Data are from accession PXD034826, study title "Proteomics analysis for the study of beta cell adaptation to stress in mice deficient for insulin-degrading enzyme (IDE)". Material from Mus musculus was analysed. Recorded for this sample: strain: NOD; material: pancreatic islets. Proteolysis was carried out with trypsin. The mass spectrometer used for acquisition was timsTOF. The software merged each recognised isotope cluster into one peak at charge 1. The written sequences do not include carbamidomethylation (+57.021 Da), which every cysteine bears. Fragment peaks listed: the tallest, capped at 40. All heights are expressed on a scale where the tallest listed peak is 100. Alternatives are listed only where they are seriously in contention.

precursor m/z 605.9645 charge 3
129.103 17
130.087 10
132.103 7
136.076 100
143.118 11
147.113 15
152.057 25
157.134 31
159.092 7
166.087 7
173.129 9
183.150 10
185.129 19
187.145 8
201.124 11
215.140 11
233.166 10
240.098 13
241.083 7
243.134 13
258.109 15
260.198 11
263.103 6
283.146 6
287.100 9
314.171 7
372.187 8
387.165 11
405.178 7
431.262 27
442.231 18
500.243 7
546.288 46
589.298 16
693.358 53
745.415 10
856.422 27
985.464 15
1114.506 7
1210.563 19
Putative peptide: ALEQFLQ[+0.9840]EYFDGNLK
Chance of being right: 99%
Mods: deamidation on Q7
Chemical formula: C84H122N18O27
Error: -0.6 ppm
Share of listed intensity explained: 78%
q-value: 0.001
Observed mass: 1814.872 Da
Peak assignments:
129.10 → y1-H2O
130.09 → y1-NH3
136.08 → imm Y
147.11 → y1
157.13 → a2
185.13 → b2
215.14 → internal LE-CO
240.10 → internal EQ-H2O
243.13 → internal LE
258.11 → internal EQ
260.20 → y2
263.10 → internal FD
287.10 → internal DGN
314.17 → b3
387.17 → internal EQF-H2O
405.18 → internal EQF
431.26 → y4
442.23 → b4
546.29 → y5
589.30 → b5
693.36 → y6
856.42 → y7
985.46 → y8
1114.51 → y9
1210.56 → y10-NH3